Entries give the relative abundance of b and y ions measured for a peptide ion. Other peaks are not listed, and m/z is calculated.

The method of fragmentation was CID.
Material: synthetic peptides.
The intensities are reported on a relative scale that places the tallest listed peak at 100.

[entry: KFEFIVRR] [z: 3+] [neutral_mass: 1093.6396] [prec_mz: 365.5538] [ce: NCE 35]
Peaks
    166.114	1% "y2++"
    175.119	2% "y1"
    203.110	1% "b3++"
    215.648	1% "y3++"
    272.190	1% "y4++"
    276.171	1% "b2"
    331.220	1% "y2"
    333.186	1% "b5++"
    345.724	6% "y5++"
    382.721	1% "b6++"
    405.213	1% "b3"
    410.245	12% "y6++"
    430.288	1% "y3"
    460.771	1% "b7++"
    483.780	100% "y7++"
    543.373	1% "y4"
    552.282	1% "b4"
    665.366	1% "b5"
    690.441	1% "y5"
    764.434	1% "b6"
    819.484	1% "y6"
//

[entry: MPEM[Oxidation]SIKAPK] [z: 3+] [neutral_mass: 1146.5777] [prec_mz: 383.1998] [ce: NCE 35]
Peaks
    147.113	1% "y1"
    158.105	1% "y3++"
    222.152	1% "y4++"
    229.101	1% "b2"
    244.166	1% "y2"
    278.694	1% "y5++"
    315.203	1% "y3"
    322.211	1% "y6++"
    358.143	1% "b3"
    395.728	1% "y7++"
    417.198	1% "b7++"
    443.298	1% "y4"
    452.717	1% "b8++"
    460.250	3% "y8++"
    501.243	1% "b9++"
    505.179	1% "b4"
    508.776	100% "y9++"
    556.382	1% "y5"
    592.211	1% "b5"
    643.414	1% "y6"
    705.295	1% "b6"
    790.449	1% "y7"
    833.390	1% "b7"
    904.427	1% "b8"
    919.492	1% "y8"
//

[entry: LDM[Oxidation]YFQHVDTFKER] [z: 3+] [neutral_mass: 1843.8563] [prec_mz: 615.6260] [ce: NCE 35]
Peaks
    175.119	1% "y1"
    216.632	1% "y3++"
    229.118	8% "b2"
    290.166	1% "y4++"
    304.162	2% "y2"
    340.690	14% "y5++"
    376.154	9% "b3"
    398.203	4% "y6++"
    432.257	6% "y3"
    447.738	7% "y7++"
    476.205	2% "b7++"
    525.739	3% "b8++"
    539.217	2% "b4"
    579.325	7% "y4"
    580.296	17% "y9++"
    633.777	1% "b10++"
    653.831	58% "y10++"
    680.373	12% "y5"
    686.285	3% "b5"
    735.362	90% "y11++"
    771.358	1% "b12++"
    795.400	18% "y6"
    808.880	100% "y12++"
    814.344	3% "b6"
    835.880	7% "b13++"
    866.393	73% "y13++"
    894.468	6% "y7"
    951.403	2% "b7"
    1031.527	3% "y8"
    1050.471	1% "b8"
    1159.585	1% "y9"
    1165.498	3% "b9"
    1266.546	1% "b10"
    1306.654	1% "y10"
    1413.614	1% "b11"
    1541.709	1% "b12"
//

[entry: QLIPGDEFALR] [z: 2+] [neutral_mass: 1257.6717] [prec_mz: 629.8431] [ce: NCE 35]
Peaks
    242.150	10% "b2"
    288.203	1% "y2"
    318.179	1% "y5++"
    355.234	39% "b3"
    359.240	1% "y3"
    375.693	1% "y6++"
    404.203	1% "y7++"
    452.730	91% "y8++"
    506.309	2% "y4"
    509.272	8% "y9++"
    509.308	8% "b5"
    565.814	1% "y10++"
    635.351	1% "y5"
    750.378	1% "y6"
    753.378	1% "b7"
    807.400	3% "y7"
    900.446	1% "b8"
    904.452	100% "y8"
    971.483	1% "b9"
    1017.536	10% "y9"
    1084.567	1% "b10"
    1130.620	1% "y10"
//

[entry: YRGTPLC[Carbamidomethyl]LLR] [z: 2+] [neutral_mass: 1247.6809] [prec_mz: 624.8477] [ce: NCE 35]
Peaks
    175.119	1% "y1"
    288.150	5% "b5++"
    288.203	5% "y2"
    320.172	22% "b2"
    344.692	1% "b6++"
    377.193	3% "b3"
    386.231	9% "y6++"
    401.287	6% "y3"
    424.708	9% "b7++"
    465.266	2% "y8++"
    478.241	14% "b4"
    481.250	22% "b8++"
    537.792	3% "b9++"
    561.318	18% "y4"
    575.294	8% "b5"
    674.402	3% "y5"
    688.378	13% "b6"
    771.455	57% "y6"
    848.408	18% "b7"
    872.502	9% "y7"
    929.524	100% "y8"
    961.492	28% "b8"
    1074.576	45% "b9"
    1085.625	1% "y9"
//

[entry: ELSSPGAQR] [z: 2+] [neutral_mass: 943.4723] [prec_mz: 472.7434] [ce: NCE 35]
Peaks
    175.119	4% "y1"
    216.122	1% "y4++"
    243.134	7% "b2"
    264.648	19% "y5++"
    303.178	12% "y2"
    308.164	9% "y6++"
    330.166	2% "b3"
    351.680	8% "y7++"
    374.215	3% "y3"
    408.222	2% "y8++"
    417.198	3% "b4"
    431.236	7% "y4"
    514.251	1% "b5"
    528.289	100% "y5"
    571.272	1% "b6"
    615.321	10% "y6"
    642.309	1% "b7"
    702.353	22% "y7"
    770.368	1% "b8"
    815.437	1% "y8"
//

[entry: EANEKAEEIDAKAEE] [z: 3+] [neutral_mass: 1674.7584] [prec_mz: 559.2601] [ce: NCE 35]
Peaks
    201.087	2% "b2"
    238.621	1% "y4++"
    274.140	1% "y5++"
    277.103	1% "y2"
    286.637	1% "b5++"
    315.130	1% "b3"
    331.653	4% "y6++"
    348.140	2% "y3"
    386.677	1% "b7++"
    388.195	23% "y7++"
    444.173	1% "b4"
    451.199	3% "b8++"
    452.717	4% "y8++"
    476.235	11% "y4"
    507.741	11% "b9++"
    547.272	27% "y5"
    565.254	1% "b10++"
    572.267	1% "b5"
    600.773	1% "b11++"
    616.804	5% "y11++"
    643.305	1% "b6"
    662.299	100% "y6"
    681.325	4% "y12++"
    700.339	2% "b13++"
    738.347	17% "y13++"
    764.860	18% "b14++"
    772.347	1% "b7"
    773.865	1% "y14++"
    775.383	15% "y7"
    901.390	7% "b8"
    904.426	4% "y8"
    1014.474	1% "b9"
    1033.468	1% "y9"
    1104.505	1% "y10"
    1129.501	1% "b10"
    1200.538	1% "b11"
//

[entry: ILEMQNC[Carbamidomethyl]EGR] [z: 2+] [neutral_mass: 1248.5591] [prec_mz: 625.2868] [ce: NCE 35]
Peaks
    175.119	1% "y1"
    227.175	50% "b2"
    232.140	12% "y2"
    318.132	1% "y5++"
    356.218	44% "b3"
    361.183	28% "y3"
    382.161	6% "y6++"
    447.681	9% "y7++"
    487.258	17% "b4"
    512.203	46% "y8++"
    521.214	35% "y4"
    568.745	24% "y9++"
    635.257	73% "y5"
    729.360	10% "b6"
    763.315	68% "y6"
    889.391	8% "b7"
    894.356	96% "y7"
    1018.433	9% "b8"
    1023.398	100% "y8"
    1075.455	5% "b9"
    1136.482	4% "y9"
//

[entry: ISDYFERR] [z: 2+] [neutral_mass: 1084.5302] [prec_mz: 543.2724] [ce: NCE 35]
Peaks
    175.119	7% "y1"
    201.123	1% "b2"
    304.169	1% "y4++"
    316.150	3% "b3"
    331.220	25% "y2"
    385.701	100% "y5++"
    443.214	13% "y6++"
    456.217	1% "b7++"
    460.263	1% "y3"
    479.214	1% "b4"
    486.730	8% "y7++"
    607.331	2% "y4"
    626.282	1% "b5"
    755.325	7% "b6"
    770.394	1% "y5"
    885.421	1% "y6"
    911.426	8% "b7"
    972.453	1% "y7"
//

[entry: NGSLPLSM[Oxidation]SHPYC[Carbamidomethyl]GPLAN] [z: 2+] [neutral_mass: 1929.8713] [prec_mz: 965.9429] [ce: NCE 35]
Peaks
    372.188	2% "b4"
    414.235	2% "y4"
    469.241	1% "b5"
    471.256	5% "y5"
    514.735	1% "y9++"
    558.251	1% "y10++"
    569.271	1% "b11++"
    582.325	3% "b6"
    631.287	7% "y6"
    650.803	1% "b12++"
    669.357	4% "b7"
    675.284	1% "y12++"
    759.329	3% "b14++"
    780.353	57% "y14++"
    807.856	3% "b15++"
    816.392	3% "b8"
    836.895	17% "y15++"
    864.398	26% "b16++"
    880.411	3% "y16++"
    891.403	100% "y8"
    899.916	72% "b17++"
    903.424	3% "b9"
    908.921	6% "y17++"
    1028.462	4% "y9"
    1040.483	19% "b10"
    1115.494	10% "y10"
    1137.536	1% "b11"
    1262.529	6% "y11"
    1300.599	19% "b12"
    1349.561	24% "y12"
    1460.630	13% "b13"
    1462.645	2% "y13"
    1517.651	8% "b14"
    1559.698	60% "y14"
    1614.704	1% "b15"
    1672.782	1% "y15"
//